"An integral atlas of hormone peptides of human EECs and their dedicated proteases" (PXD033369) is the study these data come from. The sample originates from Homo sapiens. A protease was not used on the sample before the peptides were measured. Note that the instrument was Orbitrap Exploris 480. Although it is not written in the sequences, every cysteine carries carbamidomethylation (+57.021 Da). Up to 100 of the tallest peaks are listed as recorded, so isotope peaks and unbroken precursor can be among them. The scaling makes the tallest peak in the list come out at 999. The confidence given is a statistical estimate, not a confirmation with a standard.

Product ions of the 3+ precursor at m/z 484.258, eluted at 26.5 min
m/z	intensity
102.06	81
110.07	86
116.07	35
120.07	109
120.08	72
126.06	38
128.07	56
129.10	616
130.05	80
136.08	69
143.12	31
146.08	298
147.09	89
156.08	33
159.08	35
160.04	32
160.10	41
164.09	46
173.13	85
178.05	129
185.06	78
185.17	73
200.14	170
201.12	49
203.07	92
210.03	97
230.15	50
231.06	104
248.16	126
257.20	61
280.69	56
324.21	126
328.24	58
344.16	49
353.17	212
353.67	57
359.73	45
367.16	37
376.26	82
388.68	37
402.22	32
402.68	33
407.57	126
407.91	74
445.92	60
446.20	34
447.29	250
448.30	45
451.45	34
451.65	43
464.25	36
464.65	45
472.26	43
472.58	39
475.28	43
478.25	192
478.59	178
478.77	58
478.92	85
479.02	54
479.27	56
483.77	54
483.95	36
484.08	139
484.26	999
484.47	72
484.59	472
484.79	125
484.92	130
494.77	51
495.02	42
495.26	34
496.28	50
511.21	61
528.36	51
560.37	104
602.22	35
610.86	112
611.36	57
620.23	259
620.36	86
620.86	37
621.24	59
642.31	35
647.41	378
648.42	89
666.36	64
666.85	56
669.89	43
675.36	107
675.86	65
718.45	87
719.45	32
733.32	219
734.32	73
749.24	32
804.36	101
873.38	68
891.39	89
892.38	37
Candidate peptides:
1) DDTKCLASIAKKT: 99%
Chemical formula: C60H107N17O22S
Matched intensity: 60%
Bonds covered: 11 of 12
From protein: Serotransferrin (TF, Q29443)
Position in protein: 659-671
Measured neutral mass: 1449.752 Da
Order taken from the database: T3-K4
Peak identities: 102.06 -> y1-18 | 116.07 -> y2-17(2+) | 120.07 -> y1 | 159.08 -> internal AS | 173.13 -> internal SI-28 | 200.14 -> internal AK | 201.12 -> internal SI | 203.07 -> a2 | 230.15 -> y2-18 | 231.06 -> b2 | 248.16 -> y2 | 257.20 -> internal KK | 280.69 -> y5(2+) | 324.21 -> y6(2+) | 328.24 -> internal AKK | 359.73 -> y7(2+) | 367.16 -> b6(2+) | 376.26 -> y3 | 402.22 -> internal KCL | 402.68 -> b7(2+) | 407.57 -> y11(3+) | 407.91 -> y11(3+) isotope | 445.92 -> y12(3+) | 446.20 -> b8(2+) | 447.29 -> y4 | 448.30 -> y4 isotope | 478.25 -> precursor-18(3+) | 478.59 -> precursor-18(3+) isotope | 484.26 -> precursor(3+) | 484.59 -> precursor(3+) isotope | 484.92 -> precursor(3+) 2nd isotope | 496.28 -> y9(2+) | 560.37 -> y5 | 602.22 -> b5-18 | 610.86 -> y11(2+) | 611.36 -> y11(2+) isotope | 620.23 -> b5 | 621.24 -> b5 isotope | 647.41 -> y6 | 648.42 -> y6 isotope | 666.36 -> b12(2+) | 718.45 -> y7 | 719.45 -> y7 isotope | 733.32 -> b6 | 734.32 -> b6 isotope | 804.36 -> b7 | 873.38 -> b8-18 | 891.39 -> b8 | 892.38 -> b8 isotope